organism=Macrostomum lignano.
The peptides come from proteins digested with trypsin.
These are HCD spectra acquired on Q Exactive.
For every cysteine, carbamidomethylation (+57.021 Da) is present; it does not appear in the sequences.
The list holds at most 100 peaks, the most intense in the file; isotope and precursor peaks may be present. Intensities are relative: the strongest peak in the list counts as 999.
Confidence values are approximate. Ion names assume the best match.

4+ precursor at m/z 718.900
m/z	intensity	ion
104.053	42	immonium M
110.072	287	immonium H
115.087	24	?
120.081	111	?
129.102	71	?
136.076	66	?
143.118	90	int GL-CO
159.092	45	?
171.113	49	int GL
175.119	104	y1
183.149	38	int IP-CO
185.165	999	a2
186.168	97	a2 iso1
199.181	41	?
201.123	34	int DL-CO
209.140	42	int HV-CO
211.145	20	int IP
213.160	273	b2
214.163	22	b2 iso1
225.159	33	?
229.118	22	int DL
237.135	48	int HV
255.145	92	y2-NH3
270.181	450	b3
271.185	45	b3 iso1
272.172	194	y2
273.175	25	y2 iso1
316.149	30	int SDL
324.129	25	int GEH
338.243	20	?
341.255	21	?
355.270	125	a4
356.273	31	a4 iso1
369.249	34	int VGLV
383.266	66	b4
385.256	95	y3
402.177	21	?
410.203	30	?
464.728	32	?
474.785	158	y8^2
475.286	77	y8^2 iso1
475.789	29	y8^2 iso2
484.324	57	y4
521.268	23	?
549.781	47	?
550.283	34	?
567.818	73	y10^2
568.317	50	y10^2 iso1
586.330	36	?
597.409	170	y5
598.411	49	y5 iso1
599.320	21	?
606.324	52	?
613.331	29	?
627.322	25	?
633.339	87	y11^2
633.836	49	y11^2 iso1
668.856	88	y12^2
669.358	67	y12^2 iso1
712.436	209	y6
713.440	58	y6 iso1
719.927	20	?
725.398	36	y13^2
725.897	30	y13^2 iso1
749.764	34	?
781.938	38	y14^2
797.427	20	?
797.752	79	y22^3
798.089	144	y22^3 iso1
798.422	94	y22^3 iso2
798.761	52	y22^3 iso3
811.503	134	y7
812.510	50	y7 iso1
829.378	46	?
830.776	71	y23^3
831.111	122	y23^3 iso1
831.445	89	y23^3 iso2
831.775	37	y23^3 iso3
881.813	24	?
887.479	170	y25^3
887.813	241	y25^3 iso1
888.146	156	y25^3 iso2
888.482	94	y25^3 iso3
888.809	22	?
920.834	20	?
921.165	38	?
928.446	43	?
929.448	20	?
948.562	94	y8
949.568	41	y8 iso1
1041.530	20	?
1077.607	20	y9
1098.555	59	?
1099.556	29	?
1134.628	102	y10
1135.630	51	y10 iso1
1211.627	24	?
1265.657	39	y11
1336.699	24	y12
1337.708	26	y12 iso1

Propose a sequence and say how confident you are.
LVGLVGGREQVSDLLAMGEHVDLVIPR (prob. 0.99)